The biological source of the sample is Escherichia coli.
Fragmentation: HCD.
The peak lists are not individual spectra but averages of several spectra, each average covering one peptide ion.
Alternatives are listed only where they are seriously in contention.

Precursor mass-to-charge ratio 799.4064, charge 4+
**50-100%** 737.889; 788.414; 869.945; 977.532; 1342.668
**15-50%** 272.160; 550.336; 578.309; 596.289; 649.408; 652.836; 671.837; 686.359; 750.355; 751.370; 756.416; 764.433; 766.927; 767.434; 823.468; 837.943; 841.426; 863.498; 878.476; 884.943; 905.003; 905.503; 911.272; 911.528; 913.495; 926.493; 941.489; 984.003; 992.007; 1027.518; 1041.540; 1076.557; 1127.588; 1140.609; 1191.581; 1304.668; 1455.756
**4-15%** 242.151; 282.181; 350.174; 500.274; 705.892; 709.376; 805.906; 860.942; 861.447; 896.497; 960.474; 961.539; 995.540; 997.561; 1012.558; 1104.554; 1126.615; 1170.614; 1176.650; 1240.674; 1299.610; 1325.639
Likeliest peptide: VSLIHVDVN[Deamidated]YSDLYTGLIDVNLGDM[Oxidation]QKR
Certainty: 0.99
Calculated monoisotopic mass: 3193.5965 Da | Cleavages seen: 16 of 27 | Source protein: Universal stress protein A (uspA, P0AED0) | Residues: 34-61
Interpreted peaks:
ion	m/z
internal TGL	272.16
b3-H2O	282.18
b5	550.34
y4	578.31
y10^2	596.29
b6	649.41
y11^2	652.84
y6-CH4SO	686.36
y13-CH4SO^2	705.89
y12^2	709.38
y13^2	737.89
y6	750.36
y6 iso1	751.37
y14-CH4SO^2	756.42
b7	764.43
y14^2	788.41
y15-CH4SO^2	837.94
b8	863.50
y15^2	869.95
y8-CH4SO	913.50
y16^2	926.49
y17^2	984.00
y9-CH4SO	1012.56
y18^2	1027.52
y9	1076.56
y10-CH4SO	1127.59
y10	1191.58
y11-CH4SO	1240.67
y11	1304.67
b12-H2O	1325.64